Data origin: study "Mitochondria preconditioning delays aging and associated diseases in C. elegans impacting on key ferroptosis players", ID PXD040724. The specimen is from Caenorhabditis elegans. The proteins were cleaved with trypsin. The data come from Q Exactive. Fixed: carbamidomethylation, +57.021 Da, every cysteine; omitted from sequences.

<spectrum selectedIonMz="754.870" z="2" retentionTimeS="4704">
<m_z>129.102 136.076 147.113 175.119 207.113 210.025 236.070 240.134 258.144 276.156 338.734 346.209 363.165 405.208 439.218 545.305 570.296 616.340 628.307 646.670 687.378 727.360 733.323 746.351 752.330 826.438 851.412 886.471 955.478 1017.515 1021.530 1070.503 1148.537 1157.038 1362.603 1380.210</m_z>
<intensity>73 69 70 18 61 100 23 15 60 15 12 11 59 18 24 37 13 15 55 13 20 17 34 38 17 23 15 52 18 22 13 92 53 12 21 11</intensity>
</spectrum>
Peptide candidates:
- NRIEDVVEDYEK: 90%
Modified residues: none; Chemical formula: C64H101N17O25; Theoretical neutral mass: 1507.7155 Da; Share of listed intensity explained: 49%; Cleavages seen: 7 of 11; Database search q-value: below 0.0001; Neutral mass: 1507.725 Da
What each peak is: 129.102 y1-H2O; 136.076 imm Y; 147.113 y1; 258.144 y2-H2O; 276.156 y2; 405.208 b7-NH3++; 439.218 y3; 628.307 b5; 727.360 b6; 746.351 p-NH3++; 826.438 b7; 955.478 b8; 1070.503 b9; 1362.603 b11